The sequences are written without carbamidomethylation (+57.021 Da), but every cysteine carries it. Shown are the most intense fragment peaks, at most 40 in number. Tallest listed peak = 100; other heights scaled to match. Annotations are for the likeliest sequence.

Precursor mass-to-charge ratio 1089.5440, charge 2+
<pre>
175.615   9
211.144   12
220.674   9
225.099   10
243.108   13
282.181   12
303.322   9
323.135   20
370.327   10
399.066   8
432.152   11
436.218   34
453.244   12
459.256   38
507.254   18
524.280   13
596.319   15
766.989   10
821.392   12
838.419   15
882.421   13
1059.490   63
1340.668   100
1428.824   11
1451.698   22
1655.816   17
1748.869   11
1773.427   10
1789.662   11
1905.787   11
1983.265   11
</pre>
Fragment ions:
211.14 → internal-PL
225.10 → b2-H2O
243.11 → b2
282.18 → internal-PLA
323.14 → b3-NH3
436.22 → b4-NH3
453.24 → b4
459.26 → y4
507.25 → b5-NH3
524.28 → b5
596.32 → internal-PLAWQ
821.39 → b7-NH3
838.42 → b7
1059.49 → y10
1340.67 → y13
1451.70 → y14-NH3
Suggested sequence: QNPLAWQPALPETSGEPSQK (strong, 90%)
Modified residues: none
Precursor error: -0.8 ppm
Backbone bonds with an ion: 6 of 19
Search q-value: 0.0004
From protein: Signal peptidase complex subunit 1 (SPCS1, A0A671W143)
Position in protein: 72-91
Residues whose order the peaks leave open: Q1-N2, P3-L4, W6-Q7, P8-L10, P11-E16, P17-K20

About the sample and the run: Source organism: Sparus aurata. Sample conditions: material: liver; trial: overcrowding; time: 54 days. The digest was prepared with trypsin. The experiment used Q Exactive as its mass spectrometer.